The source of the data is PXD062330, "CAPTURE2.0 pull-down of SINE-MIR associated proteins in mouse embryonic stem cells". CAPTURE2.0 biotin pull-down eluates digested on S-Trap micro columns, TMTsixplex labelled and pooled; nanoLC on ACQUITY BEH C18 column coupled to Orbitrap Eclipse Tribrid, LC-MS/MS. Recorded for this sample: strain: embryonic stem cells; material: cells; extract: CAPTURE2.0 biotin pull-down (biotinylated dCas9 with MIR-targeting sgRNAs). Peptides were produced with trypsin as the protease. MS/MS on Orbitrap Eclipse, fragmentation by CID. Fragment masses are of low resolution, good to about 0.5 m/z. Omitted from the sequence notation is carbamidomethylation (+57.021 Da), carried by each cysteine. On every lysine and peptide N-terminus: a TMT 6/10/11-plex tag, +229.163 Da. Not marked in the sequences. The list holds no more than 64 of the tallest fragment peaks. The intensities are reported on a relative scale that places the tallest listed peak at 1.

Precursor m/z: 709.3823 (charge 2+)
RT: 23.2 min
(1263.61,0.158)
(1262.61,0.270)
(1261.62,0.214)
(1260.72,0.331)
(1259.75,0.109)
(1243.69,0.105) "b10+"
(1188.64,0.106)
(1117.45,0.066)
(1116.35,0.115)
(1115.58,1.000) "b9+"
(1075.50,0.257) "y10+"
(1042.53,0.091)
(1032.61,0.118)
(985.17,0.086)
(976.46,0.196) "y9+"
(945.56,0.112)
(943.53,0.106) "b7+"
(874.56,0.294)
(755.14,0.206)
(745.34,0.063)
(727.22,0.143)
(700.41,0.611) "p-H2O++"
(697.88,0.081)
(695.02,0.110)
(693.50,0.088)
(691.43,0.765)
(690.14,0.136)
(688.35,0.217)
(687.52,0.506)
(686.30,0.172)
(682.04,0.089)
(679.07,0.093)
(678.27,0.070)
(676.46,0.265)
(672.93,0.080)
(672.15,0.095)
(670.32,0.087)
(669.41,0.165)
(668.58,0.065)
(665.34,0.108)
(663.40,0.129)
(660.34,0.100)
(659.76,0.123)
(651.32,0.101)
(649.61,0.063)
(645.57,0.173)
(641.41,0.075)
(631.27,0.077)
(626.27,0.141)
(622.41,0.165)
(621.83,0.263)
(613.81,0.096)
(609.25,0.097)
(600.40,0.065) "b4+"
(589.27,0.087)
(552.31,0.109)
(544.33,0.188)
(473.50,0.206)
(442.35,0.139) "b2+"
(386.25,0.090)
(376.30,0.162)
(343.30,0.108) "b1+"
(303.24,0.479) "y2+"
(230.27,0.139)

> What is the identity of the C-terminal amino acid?
It is arginine (R).

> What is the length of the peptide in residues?
11 residues in total.

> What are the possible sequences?
1) LVGTTNQGDQR (prob. 99%)

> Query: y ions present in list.
y2, y9 and y10.

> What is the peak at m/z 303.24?
The peak at m/z 303.24 comes from y2+, that is, the last 2 residues (QR), charge 1+.

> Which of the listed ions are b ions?
b1, b2, b4, b7, b9 and b10.

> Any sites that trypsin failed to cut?
No, none.